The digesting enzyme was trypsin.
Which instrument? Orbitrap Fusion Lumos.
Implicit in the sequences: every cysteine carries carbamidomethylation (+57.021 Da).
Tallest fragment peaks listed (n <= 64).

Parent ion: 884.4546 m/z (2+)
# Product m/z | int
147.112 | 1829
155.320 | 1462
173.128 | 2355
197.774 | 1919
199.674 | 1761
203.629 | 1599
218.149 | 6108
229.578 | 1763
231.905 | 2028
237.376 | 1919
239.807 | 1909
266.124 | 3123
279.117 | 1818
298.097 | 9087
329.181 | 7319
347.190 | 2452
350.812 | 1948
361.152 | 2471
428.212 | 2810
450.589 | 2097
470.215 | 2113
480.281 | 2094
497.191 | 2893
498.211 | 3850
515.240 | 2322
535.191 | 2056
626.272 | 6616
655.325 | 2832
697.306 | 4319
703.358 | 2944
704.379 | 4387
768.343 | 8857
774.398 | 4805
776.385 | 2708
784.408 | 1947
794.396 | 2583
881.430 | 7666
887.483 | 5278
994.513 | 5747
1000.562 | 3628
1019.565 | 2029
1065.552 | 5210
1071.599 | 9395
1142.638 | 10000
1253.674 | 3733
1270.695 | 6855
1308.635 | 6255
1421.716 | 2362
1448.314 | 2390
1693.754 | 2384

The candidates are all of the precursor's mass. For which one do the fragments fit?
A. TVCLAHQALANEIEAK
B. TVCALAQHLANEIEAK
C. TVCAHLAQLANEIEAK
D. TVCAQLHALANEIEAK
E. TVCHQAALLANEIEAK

TVCHQAALLANEIEAK, choice E. Matched b and y ions: 14 for A, 14 for B, 14 for C, 14 for D and 21 for E.

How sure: secure, 99%
What each peak is: 147.112 is y1+, 173.128 is a2+, 218.149 is y2+, 266.124 is internal HQ, 298.097 is internal CH, 329.181 is y3-H2O+, 347.190 is y3+, 361.152 is b3+, 428.212 is internal LANE, 470.215 is a4+, 497.191 is internal CHQA, 498.211 is b4+, 626.272 is b5+, 697.306 is b6+, 703.358 is y6+, 704.379 is y13++, 768.343 is b7+, 774.398 is y7+, 881.430 is b8+, 887.483 is y8+, 994.513 is b9+, 1000.562 is y9+, 1065.552 is b10+, 1071.599 is y10+, 1142.638 is y11+, 1253.674 is y12-NH3+, 1270.695 is y12+, 1308.635 is b12+, 1421.716 is b13+